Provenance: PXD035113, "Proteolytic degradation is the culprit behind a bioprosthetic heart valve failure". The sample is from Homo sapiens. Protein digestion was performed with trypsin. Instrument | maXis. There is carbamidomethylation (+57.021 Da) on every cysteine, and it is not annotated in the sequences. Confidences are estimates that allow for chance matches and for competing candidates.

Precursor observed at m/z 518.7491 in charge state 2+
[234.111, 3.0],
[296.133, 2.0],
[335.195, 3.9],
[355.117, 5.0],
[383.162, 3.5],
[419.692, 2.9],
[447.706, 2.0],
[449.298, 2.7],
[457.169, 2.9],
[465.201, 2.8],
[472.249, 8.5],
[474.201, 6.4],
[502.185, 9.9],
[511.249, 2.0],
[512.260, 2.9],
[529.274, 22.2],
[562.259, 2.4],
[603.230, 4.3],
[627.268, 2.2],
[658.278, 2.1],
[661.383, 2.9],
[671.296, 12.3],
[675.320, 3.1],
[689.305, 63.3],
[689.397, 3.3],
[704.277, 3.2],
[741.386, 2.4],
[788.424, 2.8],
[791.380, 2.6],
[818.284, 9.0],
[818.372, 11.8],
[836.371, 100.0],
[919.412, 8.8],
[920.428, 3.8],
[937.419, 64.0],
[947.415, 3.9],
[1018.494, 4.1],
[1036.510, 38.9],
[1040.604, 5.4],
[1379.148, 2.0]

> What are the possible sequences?
VTFCGHTSK
Est. probability: 99%
Runners-up: none

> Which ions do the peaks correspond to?
836.371,y7
937.419,y8
689.305,y6
529.274,y5
671.296,y6-H2O
502.185,int FCGH
919.412,y8-H2O
472.249,y4
355.117,int CGH
335.195,y3
296.133,int GHT

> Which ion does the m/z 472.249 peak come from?
It is y4 at m/z 472.249: the last 4 residues (HTSK), charge 1+.

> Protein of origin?
Complement C1q subcomponent subunit C (C1QC, P02747), residues 190 to 198.

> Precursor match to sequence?
The calculated m/z equals 518.7477; accordingly, the error equals +2.8 ppm.